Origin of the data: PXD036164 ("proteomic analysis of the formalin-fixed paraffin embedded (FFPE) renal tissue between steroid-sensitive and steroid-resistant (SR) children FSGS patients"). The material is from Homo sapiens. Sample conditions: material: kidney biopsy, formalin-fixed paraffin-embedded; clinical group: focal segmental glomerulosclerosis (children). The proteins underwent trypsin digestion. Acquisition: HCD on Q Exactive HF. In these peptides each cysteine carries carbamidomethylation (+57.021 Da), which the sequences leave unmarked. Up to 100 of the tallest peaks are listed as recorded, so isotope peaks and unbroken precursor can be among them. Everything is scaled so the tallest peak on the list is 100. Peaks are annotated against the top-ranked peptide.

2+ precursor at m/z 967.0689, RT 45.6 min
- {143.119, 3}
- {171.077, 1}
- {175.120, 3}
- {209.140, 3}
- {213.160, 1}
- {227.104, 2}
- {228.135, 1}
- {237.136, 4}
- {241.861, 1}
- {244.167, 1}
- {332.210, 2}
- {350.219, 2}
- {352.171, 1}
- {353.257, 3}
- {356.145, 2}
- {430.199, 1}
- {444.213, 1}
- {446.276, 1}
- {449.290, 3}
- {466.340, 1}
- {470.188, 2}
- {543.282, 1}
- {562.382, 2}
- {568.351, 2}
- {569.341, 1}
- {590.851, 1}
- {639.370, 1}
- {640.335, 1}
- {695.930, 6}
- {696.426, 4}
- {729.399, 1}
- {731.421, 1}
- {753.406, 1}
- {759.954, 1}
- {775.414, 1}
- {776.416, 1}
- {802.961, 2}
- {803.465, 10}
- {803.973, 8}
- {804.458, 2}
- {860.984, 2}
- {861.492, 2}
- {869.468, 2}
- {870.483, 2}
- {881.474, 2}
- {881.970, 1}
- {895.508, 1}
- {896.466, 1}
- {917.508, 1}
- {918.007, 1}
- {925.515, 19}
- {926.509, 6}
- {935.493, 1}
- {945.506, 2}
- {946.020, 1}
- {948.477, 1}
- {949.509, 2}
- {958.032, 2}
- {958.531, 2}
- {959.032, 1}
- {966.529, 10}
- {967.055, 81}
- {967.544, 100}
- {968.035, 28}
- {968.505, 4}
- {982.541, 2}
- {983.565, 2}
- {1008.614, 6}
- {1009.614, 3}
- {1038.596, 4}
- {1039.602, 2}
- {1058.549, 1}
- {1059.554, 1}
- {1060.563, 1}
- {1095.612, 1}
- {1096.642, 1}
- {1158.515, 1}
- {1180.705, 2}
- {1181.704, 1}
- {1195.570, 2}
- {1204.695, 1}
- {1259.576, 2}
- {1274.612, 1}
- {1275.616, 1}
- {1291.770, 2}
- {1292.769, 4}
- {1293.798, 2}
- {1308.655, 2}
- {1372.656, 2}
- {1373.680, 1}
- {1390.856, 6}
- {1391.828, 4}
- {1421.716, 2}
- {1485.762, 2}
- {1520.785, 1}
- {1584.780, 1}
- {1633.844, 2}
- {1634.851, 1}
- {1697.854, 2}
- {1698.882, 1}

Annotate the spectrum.
y1 (175.12), b2 (213.16), int. PIK[Methyl] (353.26), y4 (446.28), int. PIK[Methyl]I (466.34), b6 (543.28), y11^2+ (590.85), b7 (640.34), y13^2+ (695.93), y13^2+ isotope (696.43), y7 (729.40), b8 (753.41), y15^2+ (759.95), y16^2+ (803.47), y16^2+ isotope (803.97), y17^2+ (860.98), y17^2+ isotope (861.49), b9 (895.51), y18^2+ (917.51), y18^2+ isotope (918.01), y9 (925.52), b10 (1008.61), b10 isotope (1009.61), y10 (1038.60), y10 isotope (1039.60), y11 (1180.71), y11 isotope (1181.70), y12 (1293.80), y13 (1390.86)

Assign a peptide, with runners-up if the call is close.
- VLDSGAPIK[Methyl]IPVGPETLGR: 0.90

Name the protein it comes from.
ATP synthase F(1) complex subunit beta, mitochondrial (ATP5F1B, P06576), residues 125 to 143.

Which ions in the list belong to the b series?
b2, b6, b7, b8, b9 and b10.

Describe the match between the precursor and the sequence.
The m/z should be 967.0595 in theory, so the error is +9.7 ppm.